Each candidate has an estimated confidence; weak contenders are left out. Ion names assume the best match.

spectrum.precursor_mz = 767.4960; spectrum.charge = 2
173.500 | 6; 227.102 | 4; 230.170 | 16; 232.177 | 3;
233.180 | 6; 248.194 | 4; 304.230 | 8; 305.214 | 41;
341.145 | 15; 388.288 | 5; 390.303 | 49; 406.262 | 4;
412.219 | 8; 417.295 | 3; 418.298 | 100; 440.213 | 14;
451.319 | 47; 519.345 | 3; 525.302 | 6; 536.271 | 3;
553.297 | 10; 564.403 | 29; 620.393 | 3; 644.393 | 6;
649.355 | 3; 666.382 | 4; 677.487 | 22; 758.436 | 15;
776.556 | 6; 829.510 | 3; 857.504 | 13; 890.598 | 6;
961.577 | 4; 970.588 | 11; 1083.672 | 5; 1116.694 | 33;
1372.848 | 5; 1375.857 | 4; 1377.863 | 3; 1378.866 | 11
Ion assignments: y1 +K(+304.21) at 451.319, y2 +L at 564.403, y3 +L at 677.487, y4 +V at 776.556, y5 +N at 890.598, y7 +PE at 1116.694, b1 +(+304.21)-L at 418.298, b3 +PE at 644.393, b4 +N at 758.436, b5 +V at 857.504, b6 +L at 970.588, b7 +L at 1083.672, a1 at 390.303, a5 at 829.510, int(PE) at 227.102, int(PEN) at 341.145, int(PENV) at 440.213, int(PENVL) at 553.297, int(PENVLL) at 666.382, whole tag at 305.214
Candidate sequences:
1. (+304.21)-LPENVLLK(+304.21)	confident
Theoretical neutral mass: 1532.9787 Da
Explained intensity: 80%
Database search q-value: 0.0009
From protein: Geranylgeranyl transferase type-2 subunit alpha (Rabggta, Q08602)
Order taken from the database: P2-E3

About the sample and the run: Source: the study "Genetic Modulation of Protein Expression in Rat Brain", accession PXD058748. The sample analysed here came from Rattus norvegicus. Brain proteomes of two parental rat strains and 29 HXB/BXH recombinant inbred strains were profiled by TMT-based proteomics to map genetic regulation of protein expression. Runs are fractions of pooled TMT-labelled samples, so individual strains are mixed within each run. Sample details: material: whole brain. Protease for the digest: trypsin. The measurements used Orbitrap Fusion as the mass spectrometer and HCD for fragmentation.